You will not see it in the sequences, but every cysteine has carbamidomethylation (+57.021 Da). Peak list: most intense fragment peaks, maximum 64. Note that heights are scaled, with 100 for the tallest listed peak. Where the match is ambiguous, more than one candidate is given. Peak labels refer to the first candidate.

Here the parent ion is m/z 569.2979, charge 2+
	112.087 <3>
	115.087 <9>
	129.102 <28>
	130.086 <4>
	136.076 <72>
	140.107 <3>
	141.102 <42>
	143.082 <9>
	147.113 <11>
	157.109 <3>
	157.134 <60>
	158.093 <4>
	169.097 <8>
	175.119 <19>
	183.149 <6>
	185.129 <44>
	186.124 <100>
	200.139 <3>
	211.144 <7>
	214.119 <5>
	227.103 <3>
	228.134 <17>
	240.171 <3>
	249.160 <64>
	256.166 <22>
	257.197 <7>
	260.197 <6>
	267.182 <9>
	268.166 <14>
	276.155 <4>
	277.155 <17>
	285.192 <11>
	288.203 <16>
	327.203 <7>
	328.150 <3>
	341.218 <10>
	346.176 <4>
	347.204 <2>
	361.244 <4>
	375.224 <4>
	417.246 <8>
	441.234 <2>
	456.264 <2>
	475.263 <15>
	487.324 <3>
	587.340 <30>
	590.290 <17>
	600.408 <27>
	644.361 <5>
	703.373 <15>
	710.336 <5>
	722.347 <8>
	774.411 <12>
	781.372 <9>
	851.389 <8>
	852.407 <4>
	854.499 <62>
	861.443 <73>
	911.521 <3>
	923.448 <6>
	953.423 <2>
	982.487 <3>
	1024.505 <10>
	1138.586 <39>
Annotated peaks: 175.119 -> y1 +R; 347.204 -> y3 +TA; 475.263 -> y4 +Q; 590.290 -> y5 +D; 703.373 -> y6 +L; 774.411 -> y7 +A; 861.443 -> y8 +S; 1024.505 -> y9 +Y; 277.155 -> b2 +IY; 157.109 -> y1-H2O; 158.093 -> y1-NH3; 346.176 -> b3-H2O; 249.160 -> a2; 112.087 -> imm(R-NH3); 136.076 -> imm(Y)
Top candidate: IYSALDQTAR
Estimated probability: 0.99
Modifications: none | Formula: C49H80N14O17 | Calculated monoisotopic mass: 1136.5826 Da | Backbone bonds with an ion: 8 of 9 | Protein: ATP-dependent RNA helicase DDX54 (Ddx54, Q8K4L0) | Protein's organism: Mus musculus | Cleavage: one end was not made by the enzyme

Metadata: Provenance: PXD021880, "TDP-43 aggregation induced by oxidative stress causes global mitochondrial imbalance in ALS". Sample source (organism): Mus musculus. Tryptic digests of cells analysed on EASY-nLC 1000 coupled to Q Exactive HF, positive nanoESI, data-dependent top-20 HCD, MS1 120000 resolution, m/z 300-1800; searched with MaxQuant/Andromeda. The proteins had been digested by trypsin. Instrument of acquisition: Q Exactive HF. Fragment peaks have been charge-reduced to 1+ wherever their charge could be determined.